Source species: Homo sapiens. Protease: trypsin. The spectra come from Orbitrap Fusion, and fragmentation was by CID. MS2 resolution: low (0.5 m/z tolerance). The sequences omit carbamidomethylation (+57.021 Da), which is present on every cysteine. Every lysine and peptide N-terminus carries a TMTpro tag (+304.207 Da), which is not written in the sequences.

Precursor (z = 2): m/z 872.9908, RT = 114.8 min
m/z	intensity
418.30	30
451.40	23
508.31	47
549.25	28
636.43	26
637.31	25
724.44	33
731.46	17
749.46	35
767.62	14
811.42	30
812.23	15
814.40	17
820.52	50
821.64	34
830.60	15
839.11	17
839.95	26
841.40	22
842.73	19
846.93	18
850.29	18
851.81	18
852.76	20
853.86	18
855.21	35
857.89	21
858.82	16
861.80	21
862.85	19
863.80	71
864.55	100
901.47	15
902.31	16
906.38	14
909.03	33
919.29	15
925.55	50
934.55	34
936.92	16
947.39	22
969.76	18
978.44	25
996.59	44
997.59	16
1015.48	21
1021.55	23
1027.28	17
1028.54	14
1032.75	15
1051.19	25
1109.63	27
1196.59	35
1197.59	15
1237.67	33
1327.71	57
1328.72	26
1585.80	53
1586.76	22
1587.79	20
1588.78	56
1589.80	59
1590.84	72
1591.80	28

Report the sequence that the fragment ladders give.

Charge 2+ and m/z 872.9908 put the neutral mass of the precursor at 1743.967 Da.

Starting from water plus a proton (19.018), the y series reads from the C-terminus:
y1 451.40: +432.38 = K(+304.21)
y2 508.31: +56.91 = G
y4 724.44: +216.13 = a gap that fits D + T, or E + S (order open)
y5 811.42: +86.98 = S
y6 925.55: +114.13 = N
y7 996.59: +71.04 = A
y8 1109.63: +113.04 = L/I
y9 1196.59: +86.96 = S
y10 1327.71: +131.12 = M
Delta (MH+ - last y): 417.26 = L/I with the terminal +304.21

b series, read from the N-terminus, beginning at a proton (1.007):
b1 418.30: +417.29 = L/I with the terminal +304.21
b2 549.25: +130.95 = M
b3 636.43: +87.18 = S
b4 749.46: +113.03 = L/I
b5 820.52: +71.06 = A
b6 934.55: +114.03 = N
b7 1021.55: +87.00 = S
b9 1237.67: +216.12 = a gap that fits D + T, or E + S (order open)
MH+ - H2O - last b ion: 489.29 = a gap that fits G + K(+304.21) (order open)

The steps fix LMSLANS[gap 216.12]GK, where a mass stands for residues that they leave open. I and L are not distinguished.

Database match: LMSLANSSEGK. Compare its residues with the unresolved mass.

216.12: SE, 216.075 by calculation
Calculated mass 1743.969 Da; observed 1743.967 Da.

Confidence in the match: 0.99
Explained peaks: 863.80: parent-18^2, 1327.71: y10, 820.52: b5, 925.55: y6, 508.31: y2, 996.59: y7, 749.46: b4, 1196.59: y9, 934.55: b6, 821.64: b5 isotope, 1237.67: b9, 724.44: y4, 418.30: b1, 811.42: y5, 549.25: b2, 1109.63: y8, 1328.72: y10 isotope, 636.43: b3, 451.40: y1, 1021.55: b7, 731.46: b4-18, 997.59: y7 isotope, 812.23: y5 isotope, 1197.59: y9 isotope